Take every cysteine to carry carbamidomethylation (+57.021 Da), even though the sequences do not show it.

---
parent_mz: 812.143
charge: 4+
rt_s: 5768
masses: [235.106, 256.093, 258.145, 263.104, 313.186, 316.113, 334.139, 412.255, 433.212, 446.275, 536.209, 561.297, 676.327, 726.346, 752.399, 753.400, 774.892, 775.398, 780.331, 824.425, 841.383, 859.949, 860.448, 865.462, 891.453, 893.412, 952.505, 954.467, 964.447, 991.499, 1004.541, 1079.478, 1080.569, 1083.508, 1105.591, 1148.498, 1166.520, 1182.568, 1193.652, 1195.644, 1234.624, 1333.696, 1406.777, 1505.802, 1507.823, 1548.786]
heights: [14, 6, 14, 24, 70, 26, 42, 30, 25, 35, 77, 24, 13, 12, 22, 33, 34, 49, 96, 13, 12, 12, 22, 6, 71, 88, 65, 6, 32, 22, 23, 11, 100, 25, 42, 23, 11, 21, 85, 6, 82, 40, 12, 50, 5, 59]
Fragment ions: b7+ = 780.331; b8+ = 893.412; y11+ = 1234.624; b5+ = 536.209; y8+ = 891.453; y14+ = 1548.786; y14++ isotope = 775.398; DFA internal = 334.139; y10+ = 1105.591; y12+ = 1333.696; y4+ = 446.275; y14++ = 774.892; b9+ = 964.447; y5+ = 561.297; DF internal = 263.104; b11-H2O+ = 1148.498; y9+ = 1004.541; y16++ isotope = 860.448; DF-CO internal = 235.106; AVS internal = 258.145; y6+ = 676.327; y15++ = 824.425; y16++ = 859.949; b11+ = 1166.520; b10+ = 1079.478
Proposed sequence: DGPHEPFIADSVDFAVSQVETLSKDDLASR (secure)
Modified residues: none
Elemental formula: C141H217N37O51
Theoretical neutral mass: 3244.5524 Da
Share of listed intensity explained: 60%
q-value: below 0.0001
Precursor neutral mass: 3244.543 Da
Looks chimeric with: GEELFTGVVPILVELDGDVNGHK [z=3] - b3+ = 316.113; y8+ = 841.383; y9+ = 954.467; y10+ = 1083.508; y11+ = 1182.568; y14+ = 1505.802

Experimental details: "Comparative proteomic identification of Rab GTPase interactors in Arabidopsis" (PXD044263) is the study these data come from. Taxonomy: Arabidopsis thaliana. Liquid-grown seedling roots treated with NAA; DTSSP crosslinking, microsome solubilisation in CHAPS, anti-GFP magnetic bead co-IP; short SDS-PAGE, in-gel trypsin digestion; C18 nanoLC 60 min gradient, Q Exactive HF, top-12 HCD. Sample conditions: strain: Col-0; material: roots; treatment: naphthyl acetic acid; dose: 5 µM; time: 3 days after treatment (17 days growth); medium: 0.3x Murashige and Skoog, 1% sucrose, liquid; extract: anti-GFP co-immunoprecipitation of crosslinked microsomes. Digestion of the proteins employed trypsin.